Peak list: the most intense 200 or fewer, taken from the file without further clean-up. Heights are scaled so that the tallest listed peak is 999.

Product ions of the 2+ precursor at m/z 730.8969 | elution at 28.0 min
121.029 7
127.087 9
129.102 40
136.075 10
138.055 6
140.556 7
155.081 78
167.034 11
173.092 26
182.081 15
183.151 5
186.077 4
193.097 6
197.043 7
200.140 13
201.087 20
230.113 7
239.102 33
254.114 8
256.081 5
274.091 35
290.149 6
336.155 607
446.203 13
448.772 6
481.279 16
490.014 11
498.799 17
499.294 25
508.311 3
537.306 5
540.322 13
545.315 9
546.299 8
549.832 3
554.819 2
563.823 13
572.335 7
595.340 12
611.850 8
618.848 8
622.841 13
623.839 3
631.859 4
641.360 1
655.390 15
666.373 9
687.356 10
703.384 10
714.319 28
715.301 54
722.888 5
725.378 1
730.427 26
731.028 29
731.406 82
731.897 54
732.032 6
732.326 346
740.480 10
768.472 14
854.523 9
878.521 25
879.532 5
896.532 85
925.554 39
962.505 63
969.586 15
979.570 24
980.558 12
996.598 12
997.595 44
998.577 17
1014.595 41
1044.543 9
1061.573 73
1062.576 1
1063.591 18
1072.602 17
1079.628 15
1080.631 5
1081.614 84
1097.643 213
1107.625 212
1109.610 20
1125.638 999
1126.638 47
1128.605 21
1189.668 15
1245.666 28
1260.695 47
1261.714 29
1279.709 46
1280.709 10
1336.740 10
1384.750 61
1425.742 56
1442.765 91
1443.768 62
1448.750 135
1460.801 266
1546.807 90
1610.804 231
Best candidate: EAAKVRIQTQPGY, 99%
Modified residues: none | Monoisotopic mass: 1459.7783 Da | Share of listed intensity explained: 55% | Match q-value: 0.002 | Organism: Homo sapiens | Stretches of unproven order: T9-Q10
Ion assignments:
mz,ion
1125.638,b10
336.155,y3
1097.643,a10
1107.625,b10-H2O
896.532,b8
155.081,int. PG
1061.573,y9
962.505,y8
1126.638,b10 13C
1260.695,y11
1279.709,b12
239.102,y2
173.092,a2
878.521,b8-H2O
979.570,b9-H2O
201.087,b2
481.279,b5-H2O
655.390,b6
1189.668,y10
182.081,y1
768.472,b7
200.140,int. AK
446.203,y4-H2O
595.340,y10^2
980.558,b9-NH3
136.075,imm Y
740.480,a7
1280.709,b12 13C
1044.543,y9-NH3
127.087,int. PG-CO
666.373,y12^2
611.850,b11^2
254.114,b3-H2O
230.113,int. QT
448.772,b8^2
879.532,b8-H2O 13C
1062.576,y9 13C

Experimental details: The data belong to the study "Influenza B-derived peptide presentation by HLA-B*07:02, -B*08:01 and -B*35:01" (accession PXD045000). Source organism: Homo sapiens. Experimental condition: strain: C1R.B*07:02; material: B-lymphoblastoid cells; genotype: transfected with HLA-B*07:02; treatment: uninfected; extract: HLA class I peptides immunopurified with W6/32 antibody; fraction: pool 9. Digestion protocol: none (no protease). Analysis was carried out on Q Exactive.